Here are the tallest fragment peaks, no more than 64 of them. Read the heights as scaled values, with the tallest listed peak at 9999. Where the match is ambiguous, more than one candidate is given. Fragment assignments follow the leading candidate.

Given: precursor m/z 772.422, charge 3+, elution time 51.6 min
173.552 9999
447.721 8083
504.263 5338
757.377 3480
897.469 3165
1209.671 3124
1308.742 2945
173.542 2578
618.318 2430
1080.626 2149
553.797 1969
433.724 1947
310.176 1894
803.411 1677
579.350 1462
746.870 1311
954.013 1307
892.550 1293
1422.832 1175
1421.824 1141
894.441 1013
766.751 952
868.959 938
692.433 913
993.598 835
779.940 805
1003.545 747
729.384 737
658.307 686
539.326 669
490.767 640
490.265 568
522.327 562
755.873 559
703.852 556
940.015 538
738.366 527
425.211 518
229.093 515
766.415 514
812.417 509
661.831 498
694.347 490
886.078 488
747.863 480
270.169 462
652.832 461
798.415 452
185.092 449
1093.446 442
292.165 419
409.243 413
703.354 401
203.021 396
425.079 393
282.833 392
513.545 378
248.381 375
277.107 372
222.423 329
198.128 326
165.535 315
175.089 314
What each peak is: {"447.721": "b7++", "504.263": "b8++", "757.377": "b6", "897.469": "b16++", "1209.671": "y11", "1308.742": "y12", "618.318": "b10++", "1080.626": "y10", "553.797": "b9++", "310.176": "y2", "803.411": "b14-H2O++", "579.350": "y5", "746.870": "b13-H2O++", "954.013": "b17++", "892.550": "y8", "1422.832": "y13 iso1", "1421.824": "y13", "894.441": "b7", "766.751": "prec-NH3+++", "868.959": "b15++", "692.433": "y6", "993.598": "y9", "779.940": "y14++", "1003.545": "b18++", "729.384": "a6", "658.307": "b5", "522.327": "y4", "755.873": "b13++", "703.852": "b12-H2O++ iso1", "766.415": "prec-H2O+++", "812.417": "b14++", "661.831": "b11++", "652.832": "b11-H2O++", "292.165": "y2-H2O", "409.243": "y3", "703.354": "b12-H2O++"}
Sequence: RVC[+57.0215]QNVHLVESTSLLGLVYK [near certain]
Molecular formula: C102H171N29O30S; Bonds covered: 14 of 19; Organism: Mus musculus; Order not shown by the fragments: R1-N5, Y19-K20

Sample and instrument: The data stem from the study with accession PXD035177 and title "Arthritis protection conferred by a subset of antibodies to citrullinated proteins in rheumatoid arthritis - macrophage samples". Species: Mus musculus. The study tests whether monoclonal anti-citrullinated protein antibodies from rheumatoid arthritis patients are pathogenic or protective in mouse arthritis models. For this dataset, proteins from LPS-stimulated mouse macrophages were immunoprecipitated with biotinylated monoclonal antibodies (E4, the L2 antibody and the E4 mutant) to compare which proteins each antibody binds. Protease for the digest: trypsin. These are HCD spectra acquired on Orbitrap Fusion Lumos.